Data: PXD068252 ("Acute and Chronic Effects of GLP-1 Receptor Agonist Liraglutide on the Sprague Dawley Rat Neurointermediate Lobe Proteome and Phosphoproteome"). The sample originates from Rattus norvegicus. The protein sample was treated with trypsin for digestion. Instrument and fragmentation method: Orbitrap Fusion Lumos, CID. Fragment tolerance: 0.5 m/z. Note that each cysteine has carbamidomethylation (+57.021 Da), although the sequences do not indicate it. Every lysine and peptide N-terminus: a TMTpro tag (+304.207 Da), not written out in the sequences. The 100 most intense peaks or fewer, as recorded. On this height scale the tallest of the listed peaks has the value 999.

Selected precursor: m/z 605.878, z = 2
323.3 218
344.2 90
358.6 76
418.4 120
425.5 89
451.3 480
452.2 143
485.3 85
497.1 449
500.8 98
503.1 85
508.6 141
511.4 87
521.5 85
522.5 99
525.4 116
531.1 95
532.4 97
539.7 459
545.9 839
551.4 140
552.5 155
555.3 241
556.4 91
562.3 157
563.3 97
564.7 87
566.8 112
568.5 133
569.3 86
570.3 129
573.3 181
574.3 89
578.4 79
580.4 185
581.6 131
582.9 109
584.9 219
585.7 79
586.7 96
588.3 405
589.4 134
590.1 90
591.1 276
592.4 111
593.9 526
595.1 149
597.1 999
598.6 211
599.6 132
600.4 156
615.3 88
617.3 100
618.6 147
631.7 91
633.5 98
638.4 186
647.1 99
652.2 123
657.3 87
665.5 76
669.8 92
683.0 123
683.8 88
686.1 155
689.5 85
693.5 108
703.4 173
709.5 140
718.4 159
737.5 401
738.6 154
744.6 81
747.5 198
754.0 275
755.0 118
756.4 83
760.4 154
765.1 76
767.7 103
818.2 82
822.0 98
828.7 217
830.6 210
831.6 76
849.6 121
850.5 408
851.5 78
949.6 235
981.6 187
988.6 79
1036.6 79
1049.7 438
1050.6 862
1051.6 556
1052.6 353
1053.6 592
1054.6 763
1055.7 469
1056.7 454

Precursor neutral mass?
That works out to 1209.741 Da: (m/z − 1.00728) × 2.

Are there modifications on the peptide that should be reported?
No, none.

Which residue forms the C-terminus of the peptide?
Arginine, written R.

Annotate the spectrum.
- a2, 497.1
- b2, 525.4
- y5, 573.3
- y5 M+1, 574.3
- precursor-H2O^2+, 597.1
- b3, 638.4
- b4, 737.5
- b4 M+1, 738.6
- y7, 849.6
- b5, 850.5
- b5 M+1, 851.5
- b6, 949.6
- b7, 1036.6

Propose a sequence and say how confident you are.
GYLVIVSR [99%]

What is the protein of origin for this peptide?
Vacuolar protein sorting-associated protein 11 homolog (Vps11, D3ZTB4), residues 281 to 288 (not unique: other genes encoding it, 1).

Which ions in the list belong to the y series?
y5 and y7.

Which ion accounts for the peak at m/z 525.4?
The ion at m/z 525.4 is b2, corresponding to the first 2 residues (GY), charge 1+.

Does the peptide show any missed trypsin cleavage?
Missed sites: 0.